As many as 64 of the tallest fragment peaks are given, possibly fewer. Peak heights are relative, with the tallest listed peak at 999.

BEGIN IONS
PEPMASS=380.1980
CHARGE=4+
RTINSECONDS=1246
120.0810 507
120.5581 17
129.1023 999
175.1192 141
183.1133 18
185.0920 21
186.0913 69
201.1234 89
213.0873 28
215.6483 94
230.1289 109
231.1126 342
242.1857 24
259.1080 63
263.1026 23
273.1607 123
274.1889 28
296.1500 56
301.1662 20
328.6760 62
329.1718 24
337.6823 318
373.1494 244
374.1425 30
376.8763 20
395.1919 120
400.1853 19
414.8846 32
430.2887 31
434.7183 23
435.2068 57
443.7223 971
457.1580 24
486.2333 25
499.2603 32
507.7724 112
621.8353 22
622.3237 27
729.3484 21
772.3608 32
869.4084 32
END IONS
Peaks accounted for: [(443.7223, "y7²⁺"), (120.0810, "immonium F"), (337.6823, "y5²⁺"), (373.1494, "b3-H2O"), (175.1192, "y1"), (273.1607, "y4²⁺"), (395.1919, "y6²⁺"), (507.7724, "y8²⁺"), (215.6483, "y3²⁺"), (259.1080, "b2-NH3"), (328.6760, "y5-H2O²⁺"), (435.2068, "y7-NH3²⁺"), (296.1500, "y7³⁺"), (499.2603, "y8-NH3²⁺"), (414.8846, "y10³⁺"), (772.3608, "y6-NH3"), (869.4084, "y7-NH3"), (430.2887, "y3"), (213.0873, "internal PD"), (274.1889, "y2"), (486.2333, "b4-H2O"), (457.1580, "internal PDED"), (242.1857, "internal LK"), (329.1718, "y5-NH3²⁺"), (263.1026, "internal FD"), (434.7183, "y7-H2O²⁺"), (621.8353, "y10²⁺"), (185.0920, "internal PD-CO")]
Match: QFDLKPDEDRVR (prob. 99%)
Calculated monoisotopic mass: 1516.7634 Da; Explained intensity: 65%; Bond coverage: 9 of 11; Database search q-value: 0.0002; Measured neutral mass: 1516.763 Da

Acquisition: The digest was prepared with trypsin. Tandem mass spectra were obtained on Q Exactive.